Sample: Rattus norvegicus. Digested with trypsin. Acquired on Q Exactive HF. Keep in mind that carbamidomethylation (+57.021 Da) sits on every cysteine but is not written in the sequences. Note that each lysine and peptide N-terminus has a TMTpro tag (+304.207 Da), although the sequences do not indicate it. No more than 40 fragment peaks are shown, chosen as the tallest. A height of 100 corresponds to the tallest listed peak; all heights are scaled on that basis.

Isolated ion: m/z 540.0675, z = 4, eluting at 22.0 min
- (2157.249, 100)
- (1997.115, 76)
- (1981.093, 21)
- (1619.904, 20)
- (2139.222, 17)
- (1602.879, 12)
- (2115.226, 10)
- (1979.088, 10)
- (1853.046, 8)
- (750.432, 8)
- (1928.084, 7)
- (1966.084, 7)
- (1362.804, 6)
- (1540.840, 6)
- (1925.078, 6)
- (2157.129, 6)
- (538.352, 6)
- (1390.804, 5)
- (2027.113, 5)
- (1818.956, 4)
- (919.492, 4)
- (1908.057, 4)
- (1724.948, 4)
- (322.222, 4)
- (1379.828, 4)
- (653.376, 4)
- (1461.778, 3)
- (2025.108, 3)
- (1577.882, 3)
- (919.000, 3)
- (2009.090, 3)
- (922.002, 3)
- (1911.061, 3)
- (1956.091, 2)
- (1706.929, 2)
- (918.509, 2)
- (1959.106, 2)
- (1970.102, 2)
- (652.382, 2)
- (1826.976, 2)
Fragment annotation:
* 538.352 = y2 +SK
* 653.376 = y3 +D
* 750.432 = y4 +P
* 1540.840 = y12
* 1619.904 = b12
* 1706.929 = b13 +S
* 652.382 = b9-NH3++
* 1390.804 = b10-NH3
* 1602.879 = b12-NH3
* 2157.249 = precursor
Assignment: RRPARPGPQSPDSK (prob. 0.90)
Molecular formula: C80[13C]14H159N27[15N]4O26; Monoisotopic mass: 2156.2424 Da; Explained intensity: 41%; Bonds covered: 5 of 13; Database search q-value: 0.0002; From protein: Neutrophil cytosolic factor 1 (Ncf1, F1M707); Location: 337-350; Taxon: Rattus norvegicus; Order not shown by the fragments: R1-R2, P3-S10